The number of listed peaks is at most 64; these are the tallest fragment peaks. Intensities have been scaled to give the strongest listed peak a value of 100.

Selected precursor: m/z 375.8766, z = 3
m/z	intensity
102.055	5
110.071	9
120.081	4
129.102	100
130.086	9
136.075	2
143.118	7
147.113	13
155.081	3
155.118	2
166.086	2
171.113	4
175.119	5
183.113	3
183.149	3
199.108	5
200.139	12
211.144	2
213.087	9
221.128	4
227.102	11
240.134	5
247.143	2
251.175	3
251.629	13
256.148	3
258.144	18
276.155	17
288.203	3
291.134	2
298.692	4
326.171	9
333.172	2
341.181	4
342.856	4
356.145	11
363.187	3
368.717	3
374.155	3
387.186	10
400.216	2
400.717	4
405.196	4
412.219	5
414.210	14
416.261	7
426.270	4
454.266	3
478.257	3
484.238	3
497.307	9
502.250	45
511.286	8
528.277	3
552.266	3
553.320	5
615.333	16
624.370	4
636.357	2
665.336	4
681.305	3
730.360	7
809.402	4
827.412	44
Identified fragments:
ion	m/z
y(1) +K	147.113
y(2) +E	276.155
y(3) +E	405.196
y(4) +P	502.250
y(4)(2+)	251.629
y(5) +L	615.333
y(6) +D	730.360
y(7) +P	827.412
y(7)(2+)	414.210
y(8)(2+) +K	478.257
b(2) +VA	171.113
b(5) +KPD	511.286
b(5)(2+)	256.148
b(6) +L	624.370
y(1)-18	129.102
y(1)-17	130.086
y(2)-18	258.144
y(3)-18	387.186
y(4)-18	484.238
y(7)-18	809.402
b(5)-18(2+)	247.143
a(2)	143.118
internal LP-28	183.149
internal PE-28	199.108
internal AK	200.139
internal LP	211.144
internal PD	213.087
internal PE	227.102
internal PDL	326.171
internal KPD	341.181
internal PEE	356.145
internal AKPD	412.219
internal KPDL	454.266
internal PDLPE	552.266
internal PDLPEE	681.305
immonium E	102.055
Sequence: VAKPDLPEEK - 99%
Formula: C50H84N12O17; Theoretical neutral mass: 1124.6077 Da; Error: +0.2 ppm; Bonds covered: 8 of 9; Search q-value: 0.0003; Protein match: Cardiomyopathy-associated protein 5 (CMYA5, Q8N3K9); Protein positions: 2161-2170; Species: Homo sapiens; Observed mass: 1124.608 Da

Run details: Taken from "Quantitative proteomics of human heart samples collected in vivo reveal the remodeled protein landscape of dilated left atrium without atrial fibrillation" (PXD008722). Taxon: Homo sapiens. Recorded for this sample: material: right atrium biopsy; clinical group: mitral valve regurgitation; fraction: 11. The proteins were cleaved with trypsin. Fragment spectra were generated by HCD and measured on Q Exactive.